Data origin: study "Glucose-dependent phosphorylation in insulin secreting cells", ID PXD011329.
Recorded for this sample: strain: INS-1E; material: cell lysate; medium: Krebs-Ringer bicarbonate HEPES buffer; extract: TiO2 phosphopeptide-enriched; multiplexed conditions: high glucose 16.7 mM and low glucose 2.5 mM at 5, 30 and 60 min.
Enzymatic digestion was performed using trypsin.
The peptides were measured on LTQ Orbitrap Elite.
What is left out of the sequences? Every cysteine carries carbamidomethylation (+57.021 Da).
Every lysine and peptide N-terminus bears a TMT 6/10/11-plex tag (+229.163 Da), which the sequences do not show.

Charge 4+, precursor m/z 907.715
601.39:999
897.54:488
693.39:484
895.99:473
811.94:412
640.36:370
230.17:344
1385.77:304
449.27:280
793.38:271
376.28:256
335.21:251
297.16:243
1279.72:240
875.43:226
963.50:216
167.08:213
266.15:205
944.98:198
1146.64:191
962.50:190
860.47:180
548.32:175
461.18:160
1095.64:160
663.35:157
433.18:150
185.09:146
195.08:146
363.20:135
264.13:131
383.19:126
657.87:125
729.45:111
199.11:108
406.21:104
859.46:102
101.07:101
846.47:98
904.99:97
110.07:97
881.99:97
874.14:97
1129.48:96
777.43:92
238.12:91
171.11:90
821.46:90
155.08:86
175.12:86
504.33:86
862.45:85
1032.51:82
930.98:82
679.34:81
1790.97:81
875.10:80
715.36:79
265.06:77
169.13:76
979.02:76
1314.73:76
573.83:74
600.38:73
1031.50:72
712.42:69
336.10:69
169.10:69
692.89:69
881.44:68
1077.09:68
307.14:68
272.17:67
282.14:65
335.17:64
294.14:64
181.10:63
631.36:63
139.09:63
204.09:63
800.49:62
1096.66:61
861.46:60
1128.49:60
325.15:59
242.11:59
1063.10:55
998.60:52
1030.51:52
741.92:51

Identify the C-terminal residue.
Lysine, i.e. K.

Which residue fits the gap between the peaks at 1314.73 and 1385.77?
The two peaks differ by 71.04; this matches alanine (A), residue mass 71.04.

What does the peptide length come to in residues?
It has 28 residues.

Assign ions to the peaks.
[(101.07, "Q immonium"), (167.08, "internal PS-H2O"), (169.10, "internal PA"), (171.11, "internal PT-CO"), (181.10, "internal PT-H2O"), (185.09, "internal PS"), (199.11, "internal PT"), (230.17, "tag ion"), (264.13, "internal PSP-H2O"), (265.06, "internal S[Phospho]P"), (266.15, "internal PAP"), (282.14, "internal PSP"), (297.16, "internal PAQ"), (336.10, "internal PAS[Phospho]"), (376.28, "y1"), (383.19, "internal PSPT"), (449.27, "y6^2"), (461.18, "internal PS[Phospho]PV"), (504.33, "y2"), (548.32, "y8^2"), (573.83, "b6^2"), (601.39, "y3"), (631.36, "y10-H2O^2"), (640.36, "y10^2"), (657.87, "b8^2"), (693.39, "b9^2"), (712.42, "y4-NH3"), (729.45, "y4"), (741.92, "b10^2"), (777.43, "b11^2"), (811.94, "b12-H3PO4^2"), (821.46, "y14-H3PO4^2"), (860.47, "b13-H3PO4^2"), (895.99, "b14-H3PO4^2"), (897.54, "y6"), (944.98, "b14^2"), (1095.64, "y8"), (1146.64, "b6"), (1279.72, "y10"), (1314.73, "b8"), (1385.77, "b9"), (1790.97, "b14-H3PO4")]

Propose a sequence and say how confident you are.
TAEEKEPAAPAS[Phospho]PAPS[Phospho]PVPSPTPAQPQK (prob. 98%)